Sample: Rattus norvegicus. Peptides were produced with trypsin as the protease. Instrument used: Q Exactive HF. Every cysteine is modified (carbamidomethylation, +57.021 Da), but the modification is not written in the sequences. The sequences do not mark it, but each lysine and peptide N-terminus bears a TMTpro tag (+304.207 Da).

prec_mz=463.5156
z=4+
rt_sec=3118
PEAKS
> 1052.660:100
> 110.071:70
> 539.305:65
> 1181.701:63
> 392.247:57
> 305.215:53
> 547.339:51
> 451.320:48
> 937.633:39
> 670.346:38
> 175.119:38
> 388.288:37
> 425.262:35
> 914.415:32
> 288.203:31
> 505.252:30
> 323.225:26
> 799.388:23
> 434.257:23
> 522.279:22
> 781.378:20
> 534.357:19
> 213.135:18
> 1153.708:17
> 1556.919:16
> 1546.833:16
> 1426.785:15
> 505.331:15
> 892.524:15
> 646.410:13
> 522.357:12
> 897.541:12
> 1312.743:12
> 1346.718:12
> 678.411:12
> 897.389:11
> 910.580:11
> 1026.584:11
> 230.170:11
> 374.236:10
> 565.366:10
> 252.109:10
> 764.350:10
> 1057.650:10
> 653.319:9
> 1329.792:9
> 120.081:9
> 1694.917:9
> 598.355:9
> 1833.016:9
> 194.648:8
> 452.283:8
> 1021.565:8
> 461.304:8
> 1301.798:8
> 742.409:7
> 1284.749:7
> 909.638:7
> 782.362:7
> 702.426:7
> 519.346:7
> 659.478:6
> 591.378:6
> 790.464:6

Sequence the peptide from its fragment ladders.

Precursor (4+) at m/z 463.5156: neutral mass 1850.033 Da.

y series, C-terminal residue first, counted from water plus a proton (19.018):
y1 175.119: +156.101 = R
y2 288.203: +113.084 = L/I
y3 425.262: +137.059 = H
y4 539.305: +114.043 = N
y5 670.346: +131.041 = M
y6 799.388: +129.042 = E
y7 914.415: +115.027 = D
y8 1346.718: +432.303 = K(+304.21)
How far from the last y ion to MH+? 504.32 = maybe L/I + S, or T + V, after taking off the terminal +304.21; order not shown

Stepping through the b ions from the N-terminus, beginning from a proton (1.007):
b1 392.247: +391.240 = S with the terminal +304.21
b2 505.331: +113.084 = L/I
b3 937.633: +432.302 = K(+304.21)
b4 1052.660: +115.027 = D
b5 1181.701: +129.041 = E
b6 1312.743: +131.042 = M
b7 1426.785: +114.042 = N
The whole peptide (MH+ - H2O) lies 406.25 above the last b ion, matching unidentified residues

The peptide that matches is SLKDEMNHLR, with a calculated mass of 1850.033 Da. These steps cannot tell L from I.

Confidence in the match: 99%
Annotated peaks: {"H immonium": 110.071, "y1": 175.119, "y3 2+": 213.135, "internal-NH": 252.109, "y2": 288.203, "cleaved tag": 305.215, "b1": 392.247, "y3": 425.262, "b2": 505.331, "y4-NH3": 522.279, "y4": 539.305, "y5-NH3": 653.319, "y5": 670.346, "y6-H2O": 781.378, "y6-NH3": 782.362, "internal-LKDE": 790.464, "y6": 799.388, "y7-NH3": 897.389, "a3": 909.638, "y7": 914.415, "b3": 937.633, "b4": 1052.660, "a5": 1153.708, "b5": 1181.701, "a6": 1284.749, "b6": 1312.743, "y8": 1346.718, "b7": 1426.785}